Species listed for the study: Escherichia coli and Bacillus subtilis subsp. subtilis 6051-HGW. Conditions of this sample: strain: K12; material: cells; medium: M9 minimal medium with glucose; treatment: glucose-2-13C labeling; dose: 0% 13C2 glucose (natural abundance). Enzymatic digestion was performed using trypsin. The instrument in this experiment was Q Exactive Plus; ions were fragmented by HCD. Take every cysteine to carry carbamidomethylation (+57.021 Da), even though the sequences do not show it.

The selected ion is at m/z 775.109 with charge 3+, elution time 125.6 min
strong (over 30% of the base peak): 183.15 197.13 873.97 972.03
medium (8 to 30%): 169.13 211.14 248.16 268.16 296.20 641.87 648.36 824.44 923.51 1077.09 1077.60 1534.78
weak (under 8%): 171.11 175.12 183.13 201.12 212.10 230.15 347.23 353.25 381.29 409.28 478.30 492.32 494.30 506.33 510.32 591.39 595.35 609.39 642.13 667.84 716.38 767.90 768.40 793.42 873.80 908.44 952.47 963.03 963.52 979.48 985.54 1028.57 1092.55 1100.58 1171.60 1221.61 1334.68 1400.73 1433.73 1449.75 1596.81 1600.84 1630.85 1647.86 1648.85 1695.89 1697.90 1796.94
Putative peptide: GLPIPVVITVYADRSFTFVTK (99%)
Modified residues: none | Cleavages seen: 16 of 20 | Protein match: Large ribosomal subunit protein uL11 (rplK, P0A7J9) | Location: 52-72
Identified fragments:
| m/z | ion |
|---|---|
| 248.16 | y2 |
| 347.23 | y3 |
| 494.30 | y4 |
| 595.35 | y5 |
| 985.54 | y8 |
| 1100.58 | y9 |
| 1171.60 | y10 |
| 1334.68 | y11 |
| 667.84 | y11^2 |
| 1433.73 | y12 |
| 1534.78 | y13 |
| 767.90 | y13^2 |
| 1647.86 | y14 |
| 824.44 | y14^2 |
| 873.97 | y15^2 |
| 923.51 | y16^2 |
| 972.03 | y17^2 |
| 1028.57 | y18^2 |
| 1077.09 | y19^2 |
| 171.11 | b2 |
| 268.16 | b3 |
| 478.30 | b5 |
| 230.15 | y2-18 |
| 1630.85 | y14-17 |
| 963.03 | y17-18^2 |
| 963.52 | y17-17^2 |
| 169.13 | internal-PV-28 |
| 183.15 | internal-LP-28 |
| 197.13 | internal-PV |
| 201.12 | internal-TV |
| 211.14 | internal-LP |
| 296.20 | internal-PVV |
| 409.28 | internal-IPVV |
| 506.33 | internal-PIPVV |
| 510.32 | internal-PVVIT |
| 609.39 | internal-PVVITV |
| 768.40 | y13^2 isotope |
| 1077.60 | y19^2 isotope |
| 1648.85 | y14 isotope |